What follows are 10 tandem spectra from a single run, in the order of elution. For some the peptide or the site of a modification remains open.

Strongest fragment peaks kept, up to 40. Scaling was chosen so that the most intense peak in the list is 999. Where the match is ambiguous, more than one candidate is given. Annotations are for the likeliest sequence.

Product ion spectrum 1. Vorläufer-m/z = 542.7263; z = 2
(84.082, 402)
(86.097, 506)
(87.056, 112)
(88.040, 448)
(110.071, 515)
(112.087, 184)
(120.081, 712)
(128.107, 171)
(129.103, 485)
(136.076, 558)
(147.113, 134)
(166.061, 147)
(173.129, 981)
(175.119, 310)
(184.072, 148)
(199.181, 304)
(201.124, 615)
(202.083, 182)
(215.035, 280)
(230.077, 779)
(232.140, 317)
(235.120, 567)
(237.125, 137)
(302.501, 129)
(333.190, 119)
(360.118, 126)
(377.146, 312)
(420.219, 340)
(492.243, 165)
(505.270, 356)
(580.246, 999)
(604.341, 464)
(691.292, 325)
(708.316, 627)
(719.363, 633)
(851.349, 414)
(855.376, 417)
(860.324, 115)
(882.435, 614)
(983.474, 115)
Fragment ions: 580.246 [y5], 230.077 [b2], 120.081 [F immonium], 88.040 [D immonium], 855.376 [y7], 420.219 [y4], 232.140 [y2], 377.146 [b3], 175.119 [y1], 112.087 [R-NH3 immonium], 202.083 [a2], 360.118 [b3-NH3], 333.190 [y3], 87.056 [a1]
Peptide candidates: {"NDFQC(cam)STGR": "very high"}
Elemental formula: C42H65N15O17S
Monoisotopic mass: 1083.4404 Da
Share of listed intensity explained: 35%
Bonds covered: 7 of 8
From protein: Complement component C9 (C9, P02748)
Measured neutral mass: 1083.438 Da

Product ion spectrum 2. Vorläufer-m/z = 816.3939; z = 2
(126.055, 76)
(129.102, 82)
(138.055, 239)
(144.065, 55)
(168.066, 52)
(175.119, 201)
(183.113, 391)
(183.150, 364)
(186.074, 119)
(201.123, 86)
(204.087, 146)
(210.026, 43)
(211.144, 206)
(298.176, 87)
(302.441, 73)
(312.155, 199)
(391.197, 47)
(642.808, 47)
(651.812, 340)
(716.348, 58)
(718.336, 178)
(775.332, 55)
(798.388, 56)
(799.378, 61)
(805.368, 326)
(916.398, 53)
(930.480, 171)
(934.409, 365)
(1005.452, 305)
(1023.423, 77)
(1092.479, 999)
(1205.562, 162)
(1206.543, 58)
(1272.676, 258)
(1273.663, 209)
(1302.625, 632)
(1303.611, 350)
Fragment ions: 1092.479 [y10], 1302.625 [y12], 183.113 [b2-H2O], 934.409 [y8], 183.150 [int. PI-CO], 651.812 [y12++], 805.368 [y7], 1005.452 [y9], 211.144 [int. PI], 175.119 [y1], 312.155 [b3-H2O], 718.336 [y6], 1205.562 [y11], 298.176 [int. PIS], 201.123 [b2], 916.398 [y8-H2O], 642.808 [y12-H2O++]
Peptide candidates: {"VTEPISAESGEQ(deam)VER": "high"}
Elemental formula: C67H110N18O29
Monoisotopic mass: 1630.7686 Da
Share of listed intensity explained: 68%
Bonds covered: 9 of 14
From protein: Apolipoprotein L1 (APOL1, O14791)
Measured neutral mass: 1630.773 Da

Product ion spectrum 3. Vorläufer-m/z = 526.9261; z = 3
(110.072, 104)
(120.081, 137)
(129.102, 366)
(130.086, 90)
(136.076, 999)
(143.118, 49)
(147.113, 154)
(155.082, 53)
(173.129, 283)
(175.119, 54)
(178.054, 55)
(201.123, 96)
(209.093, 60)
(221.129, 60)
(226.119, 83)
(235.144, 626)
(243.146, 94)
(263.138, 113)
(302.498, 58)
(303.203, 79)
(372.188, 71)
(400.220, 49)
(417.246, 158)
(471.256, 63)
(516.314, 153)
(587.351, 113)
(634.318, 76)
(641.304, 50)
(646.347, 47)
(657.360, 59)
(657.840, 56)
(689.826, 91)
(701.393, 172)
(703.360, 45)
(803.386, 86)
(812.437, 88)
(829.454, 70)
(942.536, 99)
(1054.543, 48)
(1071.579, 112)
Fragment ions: 129.102 [y1-H2O], 173.129 [a2], 147.113 [y1], 201.123 [b2], 689.826 [y12++], 130.086 [y1-NH3], 641.304 [y11++], 646.347 [y5]
Peptide candidates: {"SLPGLSM(ox)C(cam)AEDRVK": "moderate"}
Measured neutral mass: 1577.756 Da

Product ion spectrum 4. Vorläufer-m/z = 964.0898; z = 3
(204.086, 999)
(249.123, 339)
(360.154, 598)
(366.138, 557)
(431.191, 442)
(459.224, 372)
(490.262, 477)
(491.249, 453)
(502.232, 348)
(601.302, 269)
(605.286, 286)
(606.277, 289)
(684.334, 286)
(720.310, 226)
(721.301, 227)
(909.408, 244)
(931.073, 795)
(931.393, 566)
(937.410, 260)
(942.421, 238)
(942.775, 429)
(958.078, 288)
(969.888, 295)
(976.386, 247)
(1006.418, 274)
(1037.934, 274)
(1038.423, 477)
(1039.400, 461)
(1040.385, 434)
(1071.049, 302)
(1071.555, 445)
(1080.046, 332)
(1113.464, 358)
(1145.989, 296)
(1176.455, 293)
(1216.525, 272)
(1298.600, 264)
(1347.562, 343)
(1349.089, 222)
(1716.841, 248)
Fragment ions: 931.073 [y27+++], 360.154 [int. PFD], 490.262 [y5], 1038.423 [y20++], 1039.400 [y10], 431.191 [int. PFDA], 459.224 [b4], 502.232 [int. PFDAA], 1347.562 [y26++], 969.888 [y19++], 1176.455 [y11], 958.078 [p-H2O+++], 684.334 [b7-H2O], 605.286 [y6], 1006.418 [y20-CH4SO++], 1216.525 [y24++], 601.302 [b6], 720.310 [y7]
Peptide candidates: {"VPFDAATLHTSTAMAAQ(deam)HGM(ox)DDDGTGQK": "moderate"}
Measured neutral mass: 2889.248 Da

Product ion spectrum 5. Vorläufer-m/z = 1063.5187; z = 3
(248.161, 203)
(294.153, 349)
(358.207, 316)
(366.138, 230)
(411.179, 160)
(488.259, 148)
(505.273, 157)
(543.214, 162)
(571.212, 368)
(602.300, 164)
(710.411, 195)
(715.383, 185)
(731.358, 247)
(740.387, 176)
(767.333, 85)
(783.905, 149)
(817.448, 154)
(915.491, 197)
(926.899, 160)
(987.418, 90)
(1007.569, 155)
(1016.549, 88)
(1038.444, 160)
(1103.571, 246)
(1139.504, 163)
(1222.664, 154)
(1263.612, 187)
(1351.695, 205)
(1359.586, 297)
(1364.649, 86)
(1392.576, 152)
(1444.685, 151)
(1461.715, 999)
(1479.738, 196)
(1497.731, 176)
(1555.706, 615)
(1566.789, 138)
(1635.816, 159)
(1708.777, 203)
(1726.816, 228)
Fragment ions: 1461.715 [y13], 294.153 [b3], 731.358 [y13++], 1103.571 [y10], 1726.816 [b15], 1351.695 [b12], 1708.777 [y15], 915.491 [y8], 1479.738 [b13], 710.411 [b6], 1263.612 [y11], 715.383 [y6], 740.387 [b13++], 602.300 [y5], 1038.444 [y18-H2O++], 1007.569 [b9], 1222.664 [b11], 1444.685 [y13-NH3], 783.905 [b14++], 488.259 [y4], 1566.789 [b14], 1016.549 [y9], 1364.649 [y12]
Peptide candidates: {"GHVLFRPTVSQQ(deam)QSC(cam)PTC(cam)STSLLNGHFK via the M+1 peak": "moderate", "GHVLFRPTVSQQQ(deam)SC(cam)PTC(cam)STSLLNGHFK via the M+1 peak": "very low"}
From protein: Inter-alpha-trypsin inhibitor heavy chain H1 (ITIH1, P19827)
Measured neutral mass: 3187.534 Da (M+1 peak)

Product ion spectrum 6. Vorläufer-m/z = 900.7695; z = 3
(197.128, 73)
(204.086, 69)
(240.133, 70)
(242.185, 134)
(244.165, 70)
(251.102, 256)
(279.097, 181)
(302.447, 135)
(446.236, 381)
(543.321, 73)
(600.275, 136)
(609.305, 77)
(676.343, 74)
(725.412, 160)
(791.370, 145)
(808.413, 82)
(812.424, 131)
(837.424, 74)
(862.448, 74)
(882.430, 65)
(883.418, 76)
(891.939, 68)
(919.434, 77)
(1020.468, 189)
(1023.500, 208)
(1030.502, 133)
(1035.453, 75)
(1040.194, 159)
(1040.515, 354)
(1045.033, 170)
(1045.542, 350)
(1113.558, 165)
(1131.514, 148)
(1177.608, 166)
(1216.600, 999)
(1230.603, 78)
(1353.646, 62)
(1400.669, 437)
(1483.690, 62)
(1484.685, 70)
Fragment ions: 1216.600 [y11], 446.236 [y4], 1020.468 [y9], 791.370 [y7], 919.434 [y8], 676.343 [y6], 1484.685 [b13 isotope], 240.133 [b2-H2O], 882.430 [b16-NH3++], 1483.690 [b13]
Peptide candidates: {"EKFSDASYQSINIPVTQN(deam)MVPSSR via the M+1 peak": "moderate", "EKFSDASYQ(deam)SINIPVTQN(deam)MVPSSR": "very low", "EKFSDASYQSIN(deam)IPVTQN(deam)MVPSSR": "very low"}
From protein: Complement C5 (C5, P01031)
Measured neutral mass: 2699.287 Da (M+1 peak)

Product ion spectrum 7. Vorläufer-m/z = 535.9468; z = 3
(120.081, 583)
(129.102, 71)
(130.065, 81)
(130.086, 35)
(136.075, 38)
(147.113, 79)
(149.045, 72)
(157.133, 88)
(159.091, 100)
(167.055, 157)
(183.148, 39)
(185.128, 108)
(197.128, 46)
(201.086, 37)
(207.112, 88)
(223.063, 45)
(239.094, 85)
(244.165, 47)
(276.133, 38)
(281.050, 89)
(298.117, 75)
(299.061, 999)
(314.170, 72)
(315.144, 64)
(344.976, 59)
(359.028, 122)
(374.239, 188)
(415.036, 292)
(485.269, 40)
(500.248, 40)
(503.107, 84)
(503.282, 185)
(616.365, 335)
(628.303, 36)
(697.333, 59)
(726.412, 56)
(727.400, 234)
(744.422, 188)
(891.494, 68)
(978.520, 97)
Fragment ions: 120.081 [F immonium], 616.365 [y6], 727.400 [y7-NH3], 374.239 [y4], 744.422 [y7], 503.282 [y5], 185.128 [b2], 159.091 [W immonium], 978.520 [y9], 157.133 [a2], 147.113 [y1], 314.170 [b3], 129.102 [y1-H2O], 891.494 [y8], 315.144 [int. WQ], 697.333 [b6-H2O], 726.412 [y7-H2O], 500.248 [b4], 485.269 [y5-H2O], 276.133 [int. FQ], 201.086 [int. AQ(deam)], 628.303 [b5], 130.086 [y1-NH3]
Peptide candidates: {"IAQ(deam)WQSFQLEGGLK": "very high"}
Elemental formula: C74H112N18O22
Monoisotopic mass: 1604.8199 Da
Share of listed intensity explained: 54%
Bonds covered: 10 of 13
From protein: Alpha-2-macroglobulin (A2M, P01023)
Measured neutral mass: 1604.819 Da

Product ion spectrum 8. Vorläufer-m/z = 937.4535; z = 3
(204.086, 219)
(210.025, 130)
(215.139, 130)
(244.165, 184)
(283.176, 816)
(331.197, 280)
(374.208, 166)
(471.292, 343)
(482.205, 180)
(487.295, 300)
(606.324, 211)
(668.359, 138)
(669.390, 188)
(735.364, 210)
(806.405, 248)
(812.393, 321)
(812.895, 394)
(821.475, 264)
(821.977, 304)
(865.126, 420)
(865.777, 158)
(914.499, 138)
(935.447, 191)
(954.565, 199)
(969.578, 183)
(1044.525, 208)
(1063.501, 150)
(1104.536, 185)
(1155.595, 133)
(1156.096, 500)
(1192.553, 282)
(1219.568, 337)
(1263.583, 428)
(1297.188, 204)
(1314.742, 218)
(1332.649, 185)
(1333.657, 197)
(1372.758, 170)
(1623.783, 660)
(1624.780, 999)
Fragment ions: 1263.583 [y11], 1192.553 [y10], 331.197 [y3], 806.405 [y7], 606.324 [y5], 735.364 [y6], 1044.525 [b9], 935.447 [y8], 244.165 [y2], 1063.501 [y9], 668.359 [b6]
Peptide candidates: {"LPTQ(deam)NITFQTESSVAEQEAEFQSPK": "low", "LPTQN(deam)ITFQTESSVAEQEAEFQSPK": "very low", "LPTQNITFQTESSVAEQEAEFQSPK via the M+1 peak": "very low"}
Measured neutral mass: 2809.339 Da

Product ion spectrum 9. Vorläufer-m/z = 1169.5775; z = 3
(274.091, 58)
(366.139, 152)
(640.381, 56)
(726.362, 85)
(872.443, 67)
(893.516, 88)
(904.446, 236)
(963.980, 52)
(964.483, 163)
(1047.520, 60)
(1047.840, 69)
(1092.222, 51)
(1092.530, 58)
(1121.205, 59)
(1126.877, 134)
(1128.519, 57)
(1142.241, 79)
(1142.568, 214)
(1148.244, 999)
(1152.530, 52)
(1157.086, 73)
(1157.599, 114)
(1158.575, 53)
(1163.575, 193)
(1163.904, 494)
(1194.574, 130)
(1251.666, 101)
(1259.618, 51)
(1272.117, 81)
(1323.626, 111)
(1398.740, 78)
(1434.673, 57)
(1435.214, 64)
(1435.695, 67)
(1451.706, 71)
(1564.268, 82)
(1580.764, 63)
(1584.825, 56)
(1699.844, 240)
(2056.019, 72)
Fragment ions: no assignments
Peptide candidates: unidentified
Measured neutral mass: 3505.711 Da

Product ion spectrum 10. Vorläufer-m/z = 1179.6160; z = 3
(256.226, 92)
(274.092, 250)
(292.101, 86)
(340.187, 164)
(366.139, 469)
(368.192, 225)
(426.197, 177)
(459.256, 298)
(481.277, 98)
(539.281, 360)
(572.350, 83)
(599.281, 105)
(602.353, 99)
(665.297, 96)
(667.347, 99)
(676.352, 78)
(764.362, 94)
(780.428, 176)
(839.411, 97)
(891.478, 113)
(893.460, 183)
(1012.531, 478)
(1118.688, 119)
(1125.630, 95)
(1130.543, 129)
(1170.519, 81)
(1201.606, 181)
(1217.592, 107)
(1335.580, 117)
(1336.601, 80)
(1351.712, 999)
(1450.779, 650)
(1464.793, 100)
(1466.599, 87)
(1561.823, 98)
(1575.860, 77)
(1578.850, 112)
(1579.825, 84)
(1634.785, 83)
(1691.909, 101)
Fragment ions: no assignments
Peptide candidates: no peptide assigned
Measured neutral mass: 3535.826 Da

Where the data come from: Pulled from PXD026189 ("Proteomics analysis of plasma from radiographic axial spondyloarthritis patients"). The sample is from Homo sapiens. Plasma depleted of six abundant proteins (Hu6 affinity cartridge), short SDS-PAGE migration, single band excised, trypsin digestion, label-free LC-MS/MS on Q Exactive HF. Sample conditions: material: depleted plasma; treatment: adalimumab; clinical group: axial spondyloarthritis, non-responder. The sample was digested using trypsin. Which instrument? Q Exactive HF.